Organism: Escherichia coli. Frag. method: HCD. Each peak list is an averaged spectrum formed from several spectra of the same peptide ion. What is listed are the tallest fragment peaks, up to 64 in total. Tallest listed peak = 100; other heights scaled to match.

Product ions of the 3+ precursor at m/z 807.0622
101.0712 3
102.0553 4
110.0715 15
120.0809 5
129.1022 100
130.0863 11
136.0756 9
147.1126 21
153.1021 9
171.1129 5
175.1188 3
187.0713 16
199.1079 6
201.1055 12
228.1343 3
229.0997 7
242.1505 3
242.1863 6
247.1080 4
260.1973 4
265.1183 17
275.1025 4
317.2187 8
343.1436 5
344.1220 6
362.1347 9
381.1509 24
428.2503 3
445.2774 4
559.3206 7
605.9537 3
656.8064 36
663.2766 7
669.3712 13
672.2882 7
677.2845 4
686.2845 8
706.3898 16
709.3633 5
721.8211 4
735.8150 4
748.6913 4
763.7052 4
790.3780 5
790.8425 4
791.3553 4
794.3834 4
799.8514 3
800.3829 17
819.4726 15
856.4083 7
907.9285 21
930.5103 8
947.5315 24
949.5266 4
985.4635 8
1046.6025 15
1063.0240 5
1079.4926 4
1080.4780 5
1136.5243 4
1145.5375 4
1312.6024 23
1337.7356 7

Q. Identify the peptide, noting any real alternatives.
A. EYCIKPMNCPGHVQIFNQGLK
Confidence: 99%

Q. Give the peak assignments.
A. [(101.0712, "Q immonium"), (102.0553, "a1"), (110.0715, "H immonium"), (120.0809, "F immonium"), (129.1022, "y1-H2O"), (130.0863, "y1-NH3"), (136.0756, "Y immonium"), (147.1126, "y1"), (242.1863, "y2-H2O"), (260.1973, "y2"), (265.1183, "a2"), (275.1025, "b2-H2O"), (317.2187, "y3"), (343.1436, "int. PMN"), (428.2503, "y4-NH3"), (445.2774, "y4"), (559.3206, "y5"), (669.3712, "y12 2+"), (706.3898, "y6"), (819.4726, "y7"), (930.5103, "y8-NH3"), (947.5315, "y8"), (1046.6025, "y9"), (1337.7356, "y12")]

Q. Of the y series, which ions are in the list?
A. y1, y2, y3, y4, y5, y6, y7, y8, y9 and y12.

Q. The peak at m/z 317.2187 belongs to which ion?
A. It is y3 at m/z 317.2187: the last 3 residues (GLK), charge 1+.

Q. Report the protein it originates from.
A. Threonine--tRNA ligase (thrS, P0A8M3), residues 326 to 346.